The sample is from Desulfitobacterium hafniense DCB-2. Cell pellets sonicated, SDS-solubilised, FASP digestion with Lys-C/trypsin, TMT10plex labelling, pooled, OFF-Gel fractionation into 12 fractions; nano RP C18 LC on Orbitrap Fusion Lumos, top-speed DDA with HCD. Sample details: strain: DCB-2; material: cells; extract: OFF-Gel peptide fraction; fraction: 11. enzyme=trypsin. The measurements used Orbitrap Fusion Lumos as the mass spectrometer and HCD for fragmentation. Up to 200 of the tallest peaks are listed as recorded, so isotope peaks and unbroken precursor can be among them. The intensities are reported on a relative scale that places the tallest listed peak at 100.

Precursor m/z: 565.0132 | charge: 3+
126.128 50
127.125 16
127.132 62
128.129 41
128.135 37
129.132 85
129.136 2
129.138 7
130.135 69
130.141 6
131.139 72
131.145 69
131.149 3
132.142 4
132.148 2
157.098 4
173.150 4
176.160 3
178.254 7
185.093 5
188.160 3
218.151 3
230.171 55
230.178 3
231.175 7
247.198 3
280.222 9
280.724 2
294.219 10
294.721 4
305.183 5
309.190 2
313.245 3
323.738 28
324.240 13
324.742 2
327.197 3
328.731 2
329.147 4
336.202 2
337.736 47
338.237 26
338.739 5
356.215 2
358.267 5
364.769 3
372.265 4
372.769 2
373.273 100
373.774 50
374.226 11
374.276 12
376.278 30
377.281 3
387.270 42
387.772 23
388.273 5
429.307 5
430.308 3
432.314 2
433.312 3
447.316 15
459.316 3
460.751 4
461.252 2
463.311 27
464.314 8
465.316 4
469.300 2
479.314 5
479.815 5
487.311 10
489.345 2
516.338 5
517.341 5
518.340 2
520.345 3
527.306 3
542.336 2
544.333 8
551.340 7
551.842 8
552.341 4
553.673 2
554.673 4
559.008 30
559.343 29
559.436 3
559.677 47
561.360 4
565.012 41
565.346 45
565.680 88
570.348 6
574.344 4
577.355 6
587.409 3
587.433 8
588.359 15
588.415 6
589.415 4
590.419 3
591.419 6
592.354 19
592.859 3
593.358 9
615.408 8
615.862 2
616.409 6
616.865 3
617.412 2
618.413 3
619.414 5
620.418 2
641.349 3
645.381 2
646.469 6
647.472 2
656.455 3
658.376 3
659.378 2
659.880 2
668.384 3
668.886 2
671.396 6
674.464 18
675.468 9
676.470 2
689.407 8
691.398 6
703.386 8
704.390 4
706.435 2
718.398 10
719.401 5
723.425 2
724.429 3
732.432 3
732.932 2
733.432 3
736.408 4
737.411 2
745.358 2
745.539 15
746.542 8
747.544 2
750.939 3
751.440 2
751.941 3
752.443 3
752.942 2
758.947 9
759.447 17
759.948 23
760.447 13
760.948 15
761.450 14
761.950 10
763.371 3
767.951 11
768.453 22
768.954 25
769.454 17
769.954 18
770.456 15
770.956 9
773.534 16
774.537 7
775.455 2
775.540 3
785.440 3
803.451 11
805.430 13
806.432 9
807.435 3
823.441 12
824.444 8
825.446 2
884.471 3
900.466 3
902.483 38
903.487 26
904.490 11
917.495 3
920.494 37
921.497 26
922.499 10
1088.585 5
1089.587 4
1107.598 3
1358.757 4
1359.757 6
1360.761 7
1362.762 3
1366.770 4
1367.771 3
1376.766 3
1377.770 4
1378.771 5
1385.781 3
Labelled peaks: nothing assigned
Match: unknown
Observed mass: 1692.018 Da